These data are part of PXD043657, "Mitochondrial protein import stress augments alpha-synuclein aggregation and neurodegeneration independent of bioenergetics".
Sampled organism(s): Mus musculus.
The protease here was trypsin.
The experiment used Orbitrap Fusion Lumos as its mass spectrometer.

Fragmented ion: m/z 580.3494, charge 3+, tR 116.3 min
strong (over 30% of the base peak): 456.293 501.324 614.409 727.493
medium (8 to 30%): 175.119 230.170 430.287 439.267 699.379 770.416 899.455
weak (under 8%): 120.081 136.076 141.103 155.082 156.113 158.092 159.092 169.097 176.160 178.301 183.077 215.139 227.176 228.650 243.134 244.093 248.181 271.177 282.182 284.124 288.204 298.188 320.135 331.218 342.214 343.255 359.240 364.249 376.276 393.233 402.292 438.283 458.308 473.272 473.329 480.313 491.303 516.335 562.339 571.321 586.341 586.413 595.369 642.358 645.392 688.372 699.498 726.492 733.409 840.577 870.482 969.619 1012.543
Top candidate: (+229.16)-TVALLLEAGADPALR
ID confidence: 99%
Modified residues: a TMT 6/10/11-plex tag on the N-terminus
Molecular formula: C75[13C]4H136N19[15N]O23
Monoisotopic mass: 1738.0192 Da
Error: +4.1 ppm
Protein: Ankyrin repeat domain 29 (Ankrd29, D3YVV3)
Species: Mus musculus
Precursor neutral mass: 1738.026 Da
Fragment matches:
175.119,y1
288.204,y2
359.240,y3
456.293,y4
228.650,y4 2+
571.321,y5
642.358,y6
699.379,y7
770.416,y8
899.455,y9
1012.543,y10
331.218,b1
430.287,b2
501.324,b3
614.409,b4
727.493,b5
840.577,b6
969.619,b7
158.092,y1-NH3
271.177,y2-NH3
342.214,y3-NH3
438.283,y4-H2O
439.267,y4-NH3
402.292,a2
473.329,a3
586.413,a4
699.498,a5
141.103,int PA-CO
169.097,int PA
215.139,int LE-CO
227.176,int LL
243.134,int LE
244.093,int GAD
282.182,int PAL
284.124,int ADP
230.170,cleaved tag